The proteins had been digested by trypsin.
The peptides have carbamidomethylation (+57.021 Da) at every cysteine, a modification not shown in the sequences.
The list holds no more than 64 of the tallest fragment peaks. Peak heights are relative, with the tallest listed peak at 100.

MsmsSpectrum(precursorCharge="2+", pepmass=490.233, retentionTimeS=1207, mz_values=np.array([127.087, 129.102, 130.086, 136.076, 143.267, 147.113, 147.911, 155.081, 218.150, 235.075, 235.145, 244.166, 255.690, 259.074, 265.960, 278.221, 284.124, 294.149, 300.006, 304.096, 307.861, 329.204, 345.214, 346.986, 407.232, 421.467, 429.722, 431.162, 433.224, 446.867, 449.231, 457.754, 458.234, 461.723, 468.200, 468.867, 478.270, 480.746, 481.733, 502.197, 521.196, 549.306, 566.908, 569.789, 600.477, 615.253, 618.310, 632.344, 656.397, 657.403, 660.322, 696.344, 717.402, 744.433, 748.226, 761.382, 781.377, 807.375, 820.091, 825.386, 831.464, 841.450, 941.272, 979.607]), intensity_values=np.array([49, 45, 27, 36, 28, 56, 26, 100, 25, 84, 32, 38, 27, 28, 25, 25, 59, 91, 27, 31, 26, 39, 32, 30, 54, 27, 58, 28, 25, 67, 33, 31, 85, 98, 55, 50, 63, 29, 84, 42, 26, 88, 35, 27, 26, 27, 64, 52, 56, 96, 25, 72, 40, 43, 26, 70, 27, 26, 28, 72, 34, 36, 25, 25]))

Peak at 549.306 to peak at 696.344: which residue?
For a gap of 147.038, the match is methionine (M) with oxidation, with residue mass 147.035.

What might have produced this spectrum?
GPEM(ox)AAIM(ox)K
Reliability: almost certain

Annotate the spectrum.
a2 at 127.09, y1-H2O at 129.10, y1-NH3 at 130.09, y1 at 147.11, b2 at 155.08, b3 at 284.12, y2 at 294.15, y3 at 407.23, y8-CH4SO++ at 429.72, b4 at 431.16, precursor-CH4SO++ at 458.23, y8++ at 461.72, y4 at 478.27, b5 at 502.20, y5 at 549.31, y6-CH4SO at 632.34, y6 at 696.34, y7-CH4SO at 761.38, y7-H2O at 807.38, y7 at 825.39

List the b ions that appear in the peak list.
b2, b3, b4 and b5.

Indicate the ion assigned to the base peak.
The annotation at m/z 155.081 is b2, which stands for the first 2 residues (GP), charge 1+.

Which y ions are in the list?
y1, y2, y3, y4, y5, y6, y7 and y8.

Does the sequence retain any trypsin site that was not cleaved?
Missed sites: 0.